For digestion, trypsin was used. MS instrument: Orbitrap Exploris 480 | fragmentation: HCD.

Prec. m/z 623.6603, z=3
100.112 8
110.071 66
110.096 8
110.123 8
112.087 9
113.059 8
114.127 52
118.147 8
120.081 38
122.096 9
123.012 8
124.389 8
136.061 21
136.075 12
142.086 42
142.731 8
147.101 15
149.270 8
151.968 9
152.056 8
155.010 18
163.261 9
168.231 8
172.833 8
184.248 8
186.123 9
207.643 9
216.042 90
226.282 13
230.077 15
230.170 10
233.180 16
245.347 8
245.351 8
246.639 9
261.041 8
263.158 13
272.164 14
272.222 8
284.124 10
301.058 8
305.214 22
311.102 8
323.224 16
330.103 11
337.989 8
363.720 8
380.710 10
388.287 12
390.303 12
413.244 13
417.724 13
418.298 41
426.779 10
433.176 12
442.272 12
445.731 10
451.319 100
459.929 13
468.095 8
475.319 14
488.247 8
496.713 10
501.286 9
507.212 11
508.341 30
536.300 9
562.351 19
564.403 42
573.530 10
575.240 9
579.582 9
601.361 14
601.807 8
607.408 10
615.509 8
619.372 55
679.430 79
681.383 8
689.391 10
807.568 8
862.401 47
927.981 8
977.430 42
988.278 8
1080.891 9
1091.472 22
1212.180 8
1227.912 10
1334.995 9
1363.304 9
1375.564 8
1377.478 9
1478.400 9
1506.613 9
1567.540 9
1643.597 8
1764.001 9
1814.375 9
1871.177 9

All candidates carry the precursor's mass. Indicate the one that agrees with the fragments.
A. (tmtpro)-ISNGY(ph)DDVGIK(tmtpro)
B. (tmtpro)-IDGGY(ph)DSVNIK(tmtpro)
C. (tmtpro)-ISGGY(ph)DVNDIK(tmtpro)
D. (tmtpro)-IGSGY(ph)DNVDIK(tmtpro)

Answer: D

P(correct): 99%
Explained peaks: {"136.075": "imm Y", "216.042": "imm Y(ph)", "305.214": "cleaved tag", "390.303": "a1+", "418.298": "b1+", "451.319": "y1+", "475.319": "b2+", "562.351": "b3+", "564.403": "y2+", "601.361": "b4-H2O+", "619.372": "b4+", "679.430": "y3+", "862.401": "b5+", "977.430": "b6+", "1091.472": "b7+"}